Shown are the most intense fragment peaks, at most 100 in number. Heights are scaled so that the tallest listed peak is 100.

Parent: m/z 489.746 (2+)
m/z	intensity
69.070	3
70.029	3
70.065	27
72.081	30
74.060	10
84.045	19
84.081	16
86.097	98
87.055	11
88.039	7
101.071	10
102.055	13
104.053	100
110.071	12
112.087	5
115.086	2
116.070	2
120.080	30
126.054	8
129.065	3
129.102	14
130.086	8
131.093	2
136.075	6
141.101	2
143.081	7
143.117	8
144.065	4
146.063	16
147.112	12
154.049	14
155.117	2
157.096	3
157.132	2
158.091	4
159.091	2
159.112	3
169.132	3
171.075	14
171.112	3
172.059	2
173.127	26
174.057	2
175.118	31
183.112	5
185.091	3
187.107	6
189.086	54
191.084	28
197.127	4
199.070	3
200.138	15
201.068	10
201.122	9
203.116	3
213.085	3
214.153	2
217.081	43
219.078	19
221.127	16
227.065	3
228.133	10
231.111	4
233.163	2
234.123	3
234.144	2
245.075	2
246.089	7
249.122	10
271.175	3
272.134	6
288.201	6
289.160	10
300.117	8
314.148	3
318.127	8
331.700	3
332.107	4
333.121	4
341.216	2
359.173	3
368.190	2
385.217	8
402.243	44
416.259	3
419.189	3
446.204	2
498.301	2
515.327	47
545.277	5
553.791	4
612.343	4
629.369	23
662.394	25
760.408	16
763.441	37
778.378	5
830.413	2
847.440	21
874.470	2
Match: MSMNILNR
Confidence in the match: near certain
Modified residues: none; Monoisotopic mass: 977.4787 Da; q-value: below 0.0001; From protein: RNA helicase (DDX19B, A0A671WUS6); Location: 460-467; Protein's organism: Sparus aurata; Order not fixed by the main ion series: none
Peaks accounted for:
- 104.053: imm(M)
- 86.097: imm(L/I)
- 515.327: y4
- 402.243: y3
- 175.118: y1
- 191.084: a2
- 629.369: y5
- 847.440: y7
- 219.078: b2
- 760.408: y6
- 200.138: int(NI-CO)
- 87.055: imm(N)
- 289.160: y2
- 201.068: b2-H2O
- 228.133: int(NI)
- 385.217: y3-NH3
- 246.089: int(MN)
- 272.134: y2-NH3
- 112.087: imm(R-NH3)
- 333.121: int(SMN)
- 158.091: y1-NH3
- 612.343: y5-NH3
- 332.107: b3-H2O
- 359.173: int(MNI)
- 498.301: y4-NH3
- 341.216: int(NIL)
- 830.413: y7-NH3
- 446.204: int(SMNI)

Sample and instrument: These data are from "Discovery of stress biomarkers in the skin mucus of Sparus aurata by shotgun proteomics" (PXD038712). Material from Sparus aurata was analysed. The sample: material: skin mucus; treatment: repeated net-handling. Protein digestion was performed with trypsin. The mass spectrometer used for acquisition was Q Exactive.